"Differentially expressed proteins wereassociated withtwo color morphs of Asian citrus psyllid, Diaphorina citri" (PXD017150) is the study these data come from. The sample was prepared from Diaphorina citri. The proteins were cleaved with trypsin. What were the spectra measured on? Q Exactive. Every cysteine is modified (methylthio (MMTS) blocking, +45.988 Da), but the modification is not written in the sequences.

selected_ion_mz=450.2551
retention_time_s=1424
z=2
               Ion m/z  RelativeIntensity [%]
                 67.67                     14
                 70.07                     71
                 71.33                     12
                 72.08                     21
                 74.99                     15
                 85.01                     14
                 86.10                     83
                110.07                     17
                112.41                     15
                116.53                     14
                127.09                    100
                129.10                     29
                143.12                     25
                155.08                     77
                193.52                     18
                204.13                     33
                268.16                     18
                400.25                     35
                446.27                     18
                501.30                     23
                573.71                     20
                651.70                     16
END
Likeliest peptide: GPLMTPVGK
Assignment confidence: confident
Chemical formula: C40H70N10O11S | Theoretical neutral mass: 898.4946 Da | Error: +1.1 ppm | Explained intensity: 71% | Backbone bonds with an ion: 5 of 8 | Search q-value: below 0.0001 | Protein: Isocitrate dehydrogenase [NAD] subunit, mitochondrial (LOC103515694, A0A1S3DCF1) | Location: 45-53 | Organism: Diaphorina citri | Observed mass: 898.496 Da
Annotated peaks: 70.07 [immonium P], 72.08 [immonium V], 86.10 [immonium L/I], 127.09 [a2], 129.10 [y1-H2O], 155.08 [b2], 204.13 [y2], 268.16 [b3], 400.25 [y4], 501.30 [y5]